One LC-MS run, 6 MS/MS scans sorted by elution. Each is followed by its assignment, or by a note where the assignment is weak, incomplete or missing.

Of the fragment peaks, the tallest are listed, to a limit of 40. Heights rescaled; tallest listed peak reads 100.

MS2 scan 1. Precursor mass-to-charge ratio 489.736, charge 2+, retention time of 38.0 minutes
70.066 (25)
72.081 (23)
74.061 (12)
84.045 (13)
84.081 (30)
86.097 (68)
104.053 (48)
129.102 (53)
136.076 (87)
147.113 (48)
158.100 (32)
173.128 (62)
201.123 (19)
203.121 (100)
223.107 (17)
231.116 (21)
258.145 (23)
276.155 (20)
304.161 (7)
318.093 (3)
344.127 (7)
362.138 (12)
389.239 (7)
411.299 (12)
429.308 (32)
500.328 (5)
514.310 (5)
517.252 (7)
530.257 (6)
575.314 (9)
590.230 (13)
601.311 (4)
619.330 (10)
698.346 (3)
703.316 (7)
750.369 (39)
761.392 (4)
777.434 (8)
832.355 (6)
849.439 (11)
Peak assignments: immonium V = 72.081, immonium T = 74.061, immonium E-H2O = 84.045, immonium K-NH3 = 84.081, immonium L/I = 86.097, immonium M = 104.053, y1-H2O = 129.102, y1 = 147.113, a2 = 203.121, b2 = 231.116, y2-H2O = 258.145, y2 = 276.155, y3 = 389.239, b5 = 590.230, b6 = 703.316, b7 = 832.355
Peptide call: MVM(+15.99)E(-18.01)TIEK 0.50 or MVM(+15.99)ET(-18.01)IEK 0.35 or none of these 0.15
Positional isomers that this scan does not fully resolve.

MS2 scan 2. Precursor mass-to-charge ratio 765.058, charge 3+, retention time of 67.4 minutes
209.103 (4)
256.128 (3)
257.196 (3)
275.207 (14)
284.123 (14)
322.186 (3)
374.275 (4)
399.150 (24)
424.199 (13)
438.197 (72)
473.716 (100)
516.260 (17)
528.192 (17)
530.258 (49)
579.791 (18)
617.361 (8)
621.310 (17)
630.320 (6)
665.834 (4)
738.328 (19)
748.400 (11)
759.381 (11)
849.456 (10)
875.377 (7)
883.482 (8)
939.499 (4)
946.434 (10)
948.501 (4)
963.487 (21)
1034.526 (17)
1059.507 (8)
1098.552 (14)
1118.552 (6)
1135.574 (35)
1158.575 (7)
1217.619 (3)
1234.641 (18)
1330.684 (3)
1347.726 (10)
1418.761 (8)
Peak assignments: internal HA = 209.103, a3 = 256.128, y2-H2O = 257.196, y2 = 275.207, b3 = 284.123, internal LHA = 322.186, y3 = 374.275, b4 = 399.150, b8++ = 438.197, b9++ = 473.716, b5 = 528.192, b10++ = 530.258, b11++ = 579.791, y5 = 617.361, b12-H2O++ = 621.310, b12++ = 630.320, b13++ = 665.834, b7 = 738.328, y6 = 748.400, precursor-NH3+++ = 759.381, y16++ = 883.482, y17-NH3++ = 939.499, y8 = 963.487, y9 = 1034.526, b10 = 1059.507, y20++ = 1098.552, y10-NH3 = 1118.552, y10 = 1135.574, b11 = 1158.575, y11-NH3 = 1217.619, y11 = 1234.641, y12 = 1347.726, y13 = 1418.761
Peptide call: PGEDEPLHALVTANTMENVKK 0.99

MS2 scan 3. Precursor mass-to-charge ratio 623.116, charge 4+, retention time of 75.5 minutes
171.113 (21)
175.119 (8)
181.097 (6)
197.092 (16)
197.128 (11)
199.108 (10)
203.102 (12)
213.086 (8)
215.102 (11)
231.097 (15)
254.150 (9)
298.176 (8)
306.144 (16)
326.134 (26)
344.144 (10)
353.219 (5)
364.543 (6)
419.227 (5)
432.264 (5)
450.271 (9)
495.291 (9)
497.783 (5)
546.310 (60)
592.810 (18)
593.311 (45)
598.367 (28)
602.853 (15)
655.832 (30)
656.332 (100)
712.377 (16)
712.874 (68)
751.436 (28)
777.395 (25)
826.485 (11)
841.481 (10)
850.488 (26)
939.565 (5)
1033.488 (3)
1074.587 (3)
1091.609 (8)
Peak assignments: b2 = 171.113, y1 = 175.119, internal PVG = 254.150, internal VPT = 298.176, internal VGPV = 353.219, y10+++ = 364.543, y8++ = 432.264, internal PVGPV = 450.271, b6 = 495.291, y9++ = 497.783, y10++ = 546.310, y11++ = 602.853, y14++ = 751.436, y16-H2O++ = 841.481, y16++ = 850.488, y10-NH3 = 1074.587, y10 = 1091.609
Peptide call: VAAPVGPVVPTPTVLPMGAPVPR(+14.02)PR 0.35 or none of these 0.65

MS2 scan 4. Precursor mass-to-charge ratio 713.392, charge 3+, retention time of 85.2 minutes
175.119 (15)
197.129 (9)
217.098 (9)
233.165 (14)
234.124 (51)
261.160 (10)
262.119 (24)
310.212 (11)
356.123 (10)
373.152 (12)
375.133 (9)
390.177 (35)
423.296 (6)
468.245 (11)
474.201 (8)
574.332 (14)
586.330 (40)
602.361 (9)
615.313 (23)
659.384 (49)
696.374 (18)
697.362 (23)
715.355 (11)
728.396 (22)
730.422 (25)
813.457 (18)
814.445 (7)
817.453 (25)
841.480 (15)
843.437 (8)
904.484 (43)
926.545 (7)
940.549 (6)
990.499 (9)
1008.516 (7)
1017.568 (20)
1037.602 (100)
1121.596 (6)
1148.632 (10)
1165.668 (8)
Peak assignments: y1 = 175.119, a2 = 233.165, b2 = 261.160, y5 = 602.361, y6 = 659.384, y7 = 730.422, y8 = 817.453, b9-H2O = 843.437, y9 = 904.484, b10-H2O = 990.499, b10 = 1008.516, y10 = 1017.568, b11 = 1121.596
Peptide call: FLTAVQGGSFILSSAGSQLVR 0.40 or none of these 0.60

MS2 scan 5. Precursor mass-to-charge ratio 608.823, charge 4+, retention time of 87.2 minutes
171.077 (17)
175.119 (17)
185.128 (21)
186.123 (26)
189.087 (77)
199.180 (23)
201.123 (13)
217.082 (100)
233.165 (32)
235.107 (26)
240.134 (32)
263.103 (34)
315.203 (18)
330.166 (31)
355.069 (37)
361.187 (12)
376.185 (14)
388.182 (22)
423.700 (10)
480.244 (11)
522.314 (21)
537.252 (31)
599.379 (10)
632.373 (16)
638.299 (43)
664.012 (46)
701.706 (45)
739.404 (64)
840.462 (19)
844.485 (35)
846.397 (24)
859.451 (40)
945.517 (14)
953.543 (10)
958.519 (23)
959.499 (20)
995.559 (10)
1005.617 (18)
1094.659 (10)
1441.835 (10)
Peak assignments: y1 = 175.119, internal AI = 185.128, a2 = 189.087, b2 = 217.082, b3 = 330.166, y7++ = 388.182, y8++ = 423.700, y9++ = 480.244, y5 = 537.252, y6 = 638.299, y18+++ = 664.012, y19+++ = 701.706, y20+++ = 739.404, y8 = 846.397
Peptide call: SELIEAIREAVVYLAHTHD(-18.01)GAR 0.35 or none of these 0.65

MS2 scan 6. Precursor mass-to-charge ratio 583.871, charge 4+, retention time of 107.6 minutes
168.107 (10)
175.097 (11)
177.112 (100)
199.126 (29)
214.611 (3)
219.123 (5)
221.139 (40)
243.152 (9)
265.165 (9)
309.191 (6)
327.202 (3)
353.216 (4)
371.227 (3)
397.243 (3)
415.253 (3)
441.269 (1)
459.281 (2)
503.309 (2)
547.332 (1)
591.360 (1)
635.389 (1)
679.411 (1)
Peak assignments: none made
Peptide call: unknown

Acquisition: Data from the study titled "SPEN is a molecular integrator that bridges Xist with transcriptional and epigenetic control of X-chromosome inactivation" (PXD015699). Taxonomy: Mus musculus. Sample conditions: material: nuclear extract; extract: GFP-trap immunoprecipitate. The digestion used trypsin. Setup: Q Exactive HF-X, HCD.